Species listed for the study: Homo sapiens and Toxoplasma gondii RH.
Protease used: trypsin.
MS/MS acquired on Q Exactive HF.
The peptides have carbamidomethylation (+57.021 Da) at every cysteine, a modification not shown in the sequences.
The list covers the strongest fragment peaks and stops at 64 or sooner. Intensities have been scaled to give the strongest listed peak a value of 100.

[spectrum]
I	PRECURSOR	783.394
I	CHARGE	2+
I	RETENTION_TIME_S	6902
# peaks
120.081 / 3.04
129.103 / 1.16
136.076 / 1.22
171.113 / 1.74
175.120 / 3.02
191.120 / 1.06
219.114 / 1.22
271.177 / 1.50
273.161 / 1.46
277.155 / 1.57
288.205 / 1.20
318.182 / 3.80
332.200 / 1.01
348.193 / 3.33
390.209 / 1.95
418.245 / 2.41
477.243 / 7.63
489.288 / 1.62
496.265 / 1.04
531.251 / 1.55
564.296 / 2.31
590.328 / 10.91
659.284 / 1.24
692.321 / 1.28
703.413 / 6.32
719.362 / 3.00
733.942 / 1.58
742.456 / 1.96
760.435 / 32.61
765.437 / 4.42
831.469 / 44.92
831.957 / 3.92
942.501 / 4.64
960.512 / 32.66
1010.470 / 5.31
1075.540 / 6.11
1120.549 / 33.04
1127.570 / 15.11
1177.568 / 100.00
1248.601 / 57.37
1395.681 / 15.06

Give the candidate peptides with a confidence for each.
1. VAFAGCEAGLLSSAGR, probability 99%

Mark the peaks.
imm(F) (120.08); b2 (171.11); y1 (175.12); int AF-CO (191.12); int AF (219.11); b3 (318.18); y4 (390.21); y5 (477.24); y6 (590.33); y7 (703.41); y8 (760.44); y9 (831.47); y10-H2O (942.50); y10 (960.51); y11 (1120.55); y12 (1177.57); y13 (1248.60); y14 (1395.68)